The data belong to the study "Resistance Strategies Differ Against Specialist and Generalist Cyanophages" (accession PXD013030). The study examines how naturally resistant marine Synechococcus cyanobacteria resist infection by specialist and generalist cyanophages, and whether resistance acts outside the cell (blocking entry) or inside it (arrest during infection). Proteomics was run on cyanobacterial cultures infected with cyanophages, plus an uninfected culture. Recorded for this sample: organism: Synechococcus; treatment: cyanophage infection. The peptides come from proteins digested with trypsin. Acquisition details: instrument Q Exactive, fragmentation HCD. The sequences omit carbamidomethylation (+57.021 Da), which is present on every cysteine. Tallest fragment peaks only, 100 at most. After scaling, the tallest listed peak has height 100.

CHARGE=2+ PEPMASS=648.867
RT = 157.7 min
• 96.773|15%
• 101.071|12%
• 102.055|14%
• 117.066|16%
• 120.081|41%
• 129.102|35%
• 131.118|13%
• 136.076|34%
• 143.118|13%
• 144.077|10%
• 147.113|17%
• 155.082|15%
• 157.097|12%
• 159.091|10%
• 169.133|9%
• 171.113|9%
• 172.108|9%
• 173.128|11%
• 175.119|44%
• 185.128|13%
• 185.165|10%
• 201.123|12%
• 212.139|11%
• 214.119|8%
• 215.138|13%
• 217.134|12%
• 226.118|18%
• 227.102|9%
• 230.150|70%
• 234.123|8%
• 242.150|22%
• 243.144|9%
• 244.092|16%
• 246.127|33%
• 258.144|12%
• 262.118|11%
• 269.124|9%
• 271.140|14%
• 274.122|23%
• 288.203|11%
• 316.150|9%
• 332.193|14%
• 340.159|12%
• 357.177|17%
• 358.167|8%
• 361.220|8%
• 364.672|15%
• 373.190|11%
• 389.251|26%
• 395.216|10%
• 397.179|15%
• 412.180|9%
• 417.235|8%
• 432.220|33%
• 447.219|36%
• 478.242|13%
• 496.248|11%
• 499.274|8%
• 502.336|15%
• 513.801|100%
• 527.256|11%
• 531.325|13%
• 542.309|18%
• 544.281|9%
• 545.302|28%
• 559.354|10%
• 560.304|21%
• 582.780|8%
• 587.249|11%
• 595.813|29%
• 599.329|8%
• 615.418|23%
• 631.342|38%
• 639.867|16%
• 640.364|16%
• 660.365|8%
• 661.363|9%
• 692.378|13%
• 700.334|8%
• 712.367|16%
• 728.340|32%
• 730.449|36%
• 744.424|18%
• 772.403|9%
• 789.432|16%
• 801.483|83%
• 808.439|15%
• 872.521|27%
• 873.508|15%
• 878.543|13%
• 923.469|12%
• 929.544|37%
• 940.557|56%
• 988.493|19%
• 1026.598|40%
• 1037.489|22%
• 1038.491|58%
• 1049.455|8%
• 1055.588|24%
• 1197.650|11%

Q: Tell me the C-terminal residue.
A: Arginine (R).

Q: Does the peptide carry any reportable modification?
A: Nope.

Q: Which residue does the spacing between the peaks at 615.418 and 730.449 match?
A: Observed difference: 115.031. Matching residue: aspartate (D). Residue mass: 115.027.

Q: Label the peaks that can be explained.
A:
y1: 175.119
y2: 288.203
y3: 389.251
y4: 502.336
y5: 615.418
y6: 730.449
y7: 801.483
y8: 872.521
y9: 929.544
y10: 1026.598
y10++: 513.801
y11++: 542.309
y13: 1197.650
y13++: 599.329
b2: 157.097
b3: 214.119
b4: 271.140
b7: 496.248
b7-H2O: 478.242
a2: 129.102
a4: 243.144
precursor-H2O++: 639.867
internal PGA: 226.118
internal GGGP: 269.124
internal PGAAD: 412.180
precursor-H2O++ 13C: 640.364

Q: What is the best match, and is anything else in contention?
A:
  VGGGPGAADLLTLR, high

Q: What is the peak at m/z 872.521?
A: At m/z 872.521: y8, corresponding to the last 8 residues (AADLLTLR), charge 1+.

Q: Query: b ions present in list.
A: b2, b3, b4 and b7.

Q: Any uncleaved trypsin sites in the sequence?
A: Missed cleavages: none.